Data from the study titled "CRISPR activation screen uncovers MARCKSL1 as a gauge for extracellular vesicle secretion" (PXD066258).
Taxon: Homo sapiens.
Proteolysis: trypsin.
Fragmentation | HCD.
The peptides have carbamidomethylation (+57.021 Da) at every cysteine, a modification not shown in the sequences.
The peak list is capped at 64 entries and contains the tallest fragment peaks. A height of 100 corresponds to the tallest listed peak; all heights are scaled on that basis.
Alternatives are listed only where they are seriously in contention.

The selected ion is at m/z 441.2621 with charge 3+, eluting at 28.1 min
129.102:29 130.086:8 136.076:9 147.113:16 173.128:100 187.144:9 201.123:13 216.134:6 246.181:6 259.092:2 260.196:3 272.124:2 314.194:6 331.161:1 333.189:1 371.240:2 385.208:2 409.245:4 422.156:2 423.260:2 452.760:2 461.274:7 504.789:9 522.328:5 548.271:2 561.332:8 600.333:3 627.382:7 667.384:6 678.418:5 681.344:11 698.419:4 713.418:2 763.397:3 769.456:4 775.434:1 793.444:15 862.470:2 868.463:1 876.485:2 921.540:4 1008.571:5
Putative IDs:
1. SILSKDGVLYVK (prob. 99%)
Molecular formula: C61H104N14O18
Monoisotopic mass: 1320.7653 Da
Mass error: -0.6 ppm
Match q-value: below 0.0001
Ions assigned:
ion	m/z
y1-H2O	129.102
y1-NH3	130.086
imm(Y)	136.076
y1	147.113
a2	173.128
b2	201.123
int. SK	216.134
y2	246.181
int. DGV	272.124
int. SKD	331.161
int. DGVL	385.208
y3	409.245
y8-NH3^2+	452.760
y8^2+	461.274
y9^2+	504.789
y4	522.328
y10^2+	561.332
y6	678.418
y7-H2O	775.434
y7	793.444
y8	921.540
y9	1008.571